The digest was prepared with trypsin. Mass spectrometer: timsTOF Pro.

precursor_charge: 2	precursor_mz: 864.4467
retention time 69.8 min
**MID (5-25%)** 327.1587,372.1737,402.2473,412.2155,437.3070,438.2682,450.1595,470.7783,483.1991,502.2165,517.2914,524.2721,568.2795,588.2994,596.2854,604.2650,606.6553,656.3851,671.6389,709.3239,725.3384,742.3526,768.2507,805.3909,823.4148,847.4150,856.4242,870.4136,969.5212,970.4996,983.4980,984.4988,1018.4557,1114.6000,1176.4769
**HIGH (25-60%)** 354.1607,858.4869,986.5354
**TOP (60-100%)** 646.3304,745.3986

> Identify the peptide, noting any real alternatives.
1. ELEELQQLVEEQLK | 99%

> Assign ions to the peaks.
354.1607 is b3-H2O, 372.1737 is b3, 483.1991 is b4-H2O, 517.2914 is y4, 596.2854 is b5-H2O, 646.3304 is y5, 725.3384 is b6-NH3, 742.3526 is b6, 745.3986 is y6, 858.4869 is y7, 870.4136 is b7, 969.5212 is y8-NH3, 983.4980 is b8, 984.4988 is b8 13C, 986.5354 is y8, 1114.6000 is y9

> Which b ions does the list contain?
b3, b6, b7 and b8.

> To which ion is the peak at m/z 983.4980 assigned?
m/z 983.4980 is labelled b8, which refers to the first 8 residues (ELEELQQL), charge 1+.